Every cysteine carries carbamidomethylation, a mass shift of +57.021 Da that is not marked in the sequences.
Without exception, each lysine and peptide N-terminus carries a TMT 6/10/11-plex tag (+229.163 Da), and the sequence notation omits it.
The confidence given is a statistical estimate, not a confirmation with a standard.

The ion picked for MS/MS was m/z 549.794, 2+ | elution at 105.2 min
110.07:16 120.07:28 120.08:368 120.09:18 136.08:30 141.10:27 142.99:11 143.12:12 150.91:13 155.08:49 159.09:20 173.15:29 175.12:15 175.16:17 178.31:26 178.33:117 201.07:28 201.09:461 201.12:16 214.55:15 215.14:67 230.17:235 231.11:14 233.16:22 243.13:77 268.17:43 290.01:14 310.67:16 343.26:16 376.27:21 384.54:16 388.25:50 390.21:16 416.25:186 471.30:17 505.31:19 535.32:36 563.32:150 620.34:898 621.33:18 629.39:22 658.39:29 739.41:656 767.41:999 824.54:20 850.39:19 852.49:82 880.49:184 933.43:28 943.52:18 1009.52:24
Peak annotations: 416.25 b1; 563.32 b2; 620.34 b3; 767.41 b4; 880.49 b5; 201.09 y2-H2O; 388.25 a1; 535.32 a2; 739.41 a4; 852.49 a5; 215.14 int(LE-CO); 243.13 int(LE); 120.08 imm(F); 159.09 imm(W); 230.17 tag ion
Matches:
1. WFGFLEA [0.98]
Formula: C53[13C]4H76N9[15N]O12 | Theoretical neutral mass: 1097.5749 Da | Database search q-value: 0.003 | From protein: Bifunctional glutamate/proline--tRNA ligase (EPRS1, P07814) | Protein's organism: Homo sapiens | Neutral mass: 1097.573 Da | Cleavage: one end was not made by the enzyme | Order not shown by the fragments: E6-A7

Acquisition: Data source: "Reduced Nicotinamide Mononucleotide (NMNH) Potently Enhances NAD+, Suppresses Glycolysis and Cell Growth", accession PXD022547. Taxonomy: Homo sapiens. Recorded for this sample: material: cultured cells. The protease here was trypsin. Run on Orbitrap Fusion Lumos, fragmented with HCD.